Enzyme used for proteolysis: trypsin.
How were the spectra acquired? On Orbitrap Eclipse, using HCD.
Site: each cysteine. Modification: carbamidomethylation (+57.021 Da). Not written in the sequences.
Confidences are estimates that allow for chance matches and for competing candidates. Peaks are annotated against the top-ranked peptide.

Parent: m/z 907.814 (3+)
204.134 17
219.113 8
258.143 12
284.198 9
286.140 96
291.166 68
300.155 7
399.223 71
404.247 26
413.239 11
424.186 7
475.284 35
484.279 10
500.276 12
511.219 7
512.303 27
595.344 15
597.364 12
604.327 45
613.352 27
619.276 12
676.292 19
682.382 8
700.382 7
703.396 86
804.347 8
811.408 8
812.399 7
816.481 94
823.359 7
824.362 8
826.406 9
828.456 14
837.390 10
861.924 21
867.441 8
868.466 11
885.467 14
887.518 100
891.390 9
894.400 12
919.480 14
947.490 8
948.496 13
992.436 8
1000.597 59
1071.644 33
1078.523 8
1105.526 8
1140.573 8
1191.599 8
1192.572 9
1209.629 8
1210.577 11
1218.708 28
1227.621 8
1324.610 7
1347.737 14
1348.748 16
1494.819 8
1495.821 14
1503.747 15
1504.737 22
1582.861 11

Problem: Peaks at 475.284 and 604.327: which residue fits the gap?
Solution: The peaks are 129.043 apart, matching glutamate (E) with residue mass 129.043.

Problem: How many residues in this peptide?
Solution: 27 residues long.

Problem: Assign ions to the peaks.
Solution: y2 +GK at 204.134; y3 +S at 291.166; y4 +L at 404.247; y5 +A at 475.284; y6 +E at 604.327; y7 +V at 703.396; y8 +I at 816.481; y9 +A at 887.518; y10 +L at 1000.597; y11 +A at 1071.644; y12 +F at 1218.708; y13 +E at 1347.737; y14 +F at 1494.819; y19 2+ at 947.490; b3 +DGL at 286.140; b4 +I at 399.223; b5 +L at 512.303; b6 +T at 613.352; b7 +S at 700.382; b8 +Q at 828.456; b9 +G at 885.467; b12 +PGT at 1140.573; b13 +S at 1227.621; b15 +FE at 1503.747; b6-H2O at 595.344; b7-H2O at 682.382; b8-NH3 at 811.408; b9-H2O at 867.441; b13-H2O at 1209.629; b13-NH3 at 1210.577; a3 at 258.143; internal-FA at 219.113; internal-GLI at 284.198; internal-VEA at 300.155; internal-AIVE at 413.239; internal-FEF at 424.186; internal-SFEF at 511.219; y13 iso1 at 1348.748; y14 iso1 at 1495.821

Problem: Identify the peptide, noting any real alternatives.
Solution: DGLILTSQGPGTSFEFALAIVEALSGK
Certainty: 99%

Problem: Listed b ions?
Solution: b3, b4, b5, b6, b7, b8, b9, b12, b13 and b15.

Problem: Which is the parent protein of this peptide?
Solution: protein deglycase (Park7, G3IEU2), residues 149 to 175.